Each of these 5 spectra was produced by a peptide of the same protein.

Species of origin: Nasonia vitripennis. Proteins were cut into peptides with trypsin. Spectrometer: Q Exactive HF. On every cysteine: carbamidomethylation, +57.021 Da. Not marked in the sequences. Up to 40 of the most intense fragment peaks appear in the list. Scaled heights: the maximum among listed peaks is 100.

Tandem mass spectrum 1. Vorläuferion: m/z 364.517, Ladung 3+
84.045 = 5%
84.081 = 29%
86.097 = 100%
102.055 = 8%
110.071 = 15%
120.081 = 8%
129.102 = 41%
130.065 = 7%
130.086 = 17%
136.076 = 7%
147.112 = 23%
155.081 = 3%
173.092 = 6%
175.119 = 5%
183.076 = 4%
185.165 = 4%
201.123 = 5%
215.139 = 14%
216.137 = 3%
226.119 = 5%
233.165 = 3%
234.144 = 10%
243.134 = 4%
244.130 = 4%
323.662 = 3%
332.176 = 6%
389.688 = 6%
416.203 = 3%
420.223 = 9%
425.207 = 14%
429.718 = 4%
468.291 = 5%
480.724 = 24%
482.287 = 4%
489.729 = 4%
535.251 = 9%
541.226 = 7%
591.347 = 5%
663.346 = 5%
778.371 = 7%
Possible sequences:
1) IEADKDWSK (confidence 99%)
Marked peaks:
86.097	Imm-L/I
129.102	y1-H2O
84.081	Imm-K-NH3
480.724	y8-H2O++
147.112	y1
130.086	y1-NH3
215.139	a2
425.207	y7++
234.144	y2
535.251	y4
420.223	y3
102.055	Imm-E
778.371	y6
389.688	y6++
332.176	y5++
663.346	y5
84.045	Imm-E-H2O
243.134	b2
489.729	y8++
244.130	int. DK
323.662	y5-NH3++
416.203	y7-H2O++
216.137	y2-H2O

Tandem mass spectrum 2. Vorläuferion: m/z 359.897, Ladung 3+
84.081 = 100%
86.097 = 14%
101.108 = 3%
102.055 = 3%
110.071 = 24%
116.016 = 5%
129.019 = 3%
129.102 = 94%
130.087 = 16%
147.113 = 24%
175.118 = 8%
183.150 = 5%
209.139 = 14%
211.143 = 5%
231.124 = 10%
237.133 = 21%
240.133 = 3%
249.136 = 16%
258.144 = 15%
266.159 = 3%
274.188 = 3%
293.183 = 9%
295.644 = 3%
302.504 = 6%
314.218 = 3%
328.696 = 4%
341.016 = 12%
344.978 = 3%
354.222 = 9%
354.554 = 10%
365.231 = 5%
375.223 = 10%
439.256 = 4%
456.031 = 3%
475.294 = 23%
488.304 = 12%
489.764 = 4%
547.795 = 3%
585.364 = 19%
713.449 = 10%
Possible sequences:
1) KHVKPLVEK (confidence 99%)
Marked peaks:
84.081	Imm-K-NH3
129.102	y1-H2O
110.071	Imm-H
147.113	y1
475.294	y8++
585.364	y5
249.136	b2-NH3
130.087	y1-NH3
258.144	y2-H2O
86.097	Imm-L/I
488.304	y4
375.223	y3
354.554	precursor-NH3+++ isotope
713.449	y6
293.183	y5++
354.222	precursor-NH3+++
365.231	b3
439.256	int. PLVE
266.159	b2
101.108	a1
102.055	Imm-E

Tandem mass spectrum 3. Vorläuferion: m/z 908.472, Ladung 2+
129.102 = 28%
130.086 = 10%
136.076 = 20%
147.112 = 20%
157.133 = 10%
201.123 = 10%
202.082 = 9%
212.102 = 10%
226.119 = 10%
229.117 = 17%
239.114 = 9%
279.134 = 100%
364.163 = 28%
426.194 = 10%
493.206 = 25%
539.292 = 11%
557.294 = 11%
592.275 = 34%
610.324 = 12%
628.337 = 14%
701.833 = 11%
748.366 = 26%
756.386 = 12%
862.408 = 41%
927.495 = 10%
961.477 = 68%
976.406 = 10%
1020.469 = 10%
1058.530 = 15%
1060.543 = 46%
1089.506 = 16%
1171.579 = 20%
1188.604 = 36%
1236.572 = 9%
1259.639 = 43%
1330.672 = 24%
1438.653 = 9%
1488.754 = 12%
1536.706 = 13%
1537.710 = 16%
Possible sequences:
1) LDVGTAAQVVNGVVEGCK (confidence 99%)
Marked peaks:
961.477	y9
1060.543	y10
1259.639	y12
862.408	y8
1188.604	y11
592.275	y5
129.102	y1-H2O
364.163	y3
748.366	y7
493.206	y4
1330.672	y13
147.112	y1
1171.579	y11-NH3
229.117	b2
1488.754	y15
610.324	b7-H2O
756.386	b8
557.294	b6
201.123	a2
130.086	y1-NH3

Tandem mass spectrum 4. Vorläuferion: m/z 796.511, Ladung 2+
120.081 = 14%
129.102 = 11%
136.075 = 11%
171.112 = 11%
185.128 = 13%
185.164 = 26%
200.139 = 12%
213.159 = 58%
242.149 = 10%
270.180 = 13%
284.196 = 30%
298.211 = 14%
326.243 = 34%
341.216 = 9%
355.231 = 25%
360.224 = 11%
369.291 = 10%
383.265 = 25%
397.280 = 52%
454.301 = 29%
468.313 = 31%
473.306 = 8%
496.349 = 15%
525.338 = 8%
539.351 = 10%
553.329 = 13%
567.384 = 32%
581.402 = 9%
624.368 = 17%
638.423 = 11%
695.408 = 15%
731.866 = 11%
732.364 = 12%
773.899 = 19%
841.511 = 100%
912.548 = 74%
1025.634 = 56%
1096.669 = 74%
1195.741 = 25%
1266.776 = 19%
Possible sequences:
1) VLIAVAIAPSLALAAAK (confidence 99%)
Marked peaks:
841.511	y9
912.548	y10
1096.669	y12
213.159	b2
1025.634	y11
397.280	b4
326.243	b3
567.384	b6
284.196	int. IAV
185.164	a2
355.231	int. IAVA
1195.741	y13
1266.776	y14
496.349	b5
298.211	int. LIA
553.329	int. PSLALA
185.128	int. IA
200.139	y2-H2O
171.112	int. AV
129.102	y1-H2O
360.224	y4
242.149	int. AVA
473.306	y5

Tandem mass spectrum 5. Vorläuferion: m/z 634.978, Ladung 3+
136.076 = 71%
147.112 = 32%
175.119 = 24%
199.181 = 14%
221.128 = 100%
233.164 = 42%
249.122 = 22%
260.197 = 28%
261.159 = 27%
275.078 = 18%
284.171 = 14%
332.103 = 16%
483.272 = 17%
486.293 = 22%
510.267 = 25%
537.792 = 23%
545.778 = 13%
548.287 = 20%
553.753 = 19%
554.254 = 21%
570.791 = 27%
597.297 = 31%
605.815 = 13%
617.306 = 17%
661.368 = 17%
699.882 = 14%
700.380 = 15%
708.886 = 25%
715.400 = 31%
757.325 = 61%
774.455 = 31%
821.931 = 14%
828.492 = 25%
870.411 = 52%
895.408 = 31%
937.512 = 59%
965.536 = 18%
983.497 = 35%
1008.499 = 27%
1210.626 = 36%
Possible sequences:
1) TFNCGIGGILLCSPEHK (confidence 99%)
Marked peaks:
221.128	a2
757.325	y6
870.411	y7
1210.626	y11
983.497	y8
147.112	y1
597.297	y5
510.267	y4
249.122	b2
332.103	int. NCG
284.171	y2
605.815	y11++
Further peaks fit a co-eluting peptide: RVYEILYHLTQPEIK (3+), giving y2 260.197, y4 486.293, b5 661.368, y6 715.400, b7 937.512, y8 965.536

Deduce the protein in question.
Trifunctional purine biosynthetic protein adenosine-3 (A0A7M7G3M4).

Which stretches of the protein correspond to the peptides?
IEADKDWSK (105-113), VLIAVAIAPSLALAAAK (390-406), LDVGTAAQVVNGVVEGCK (548-565), TFNCGIGGILLCSPEHK (735-751), KHVKPLVEK (794-802).

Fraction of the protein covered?
Together they cover 70 out of 1010 residues (7%).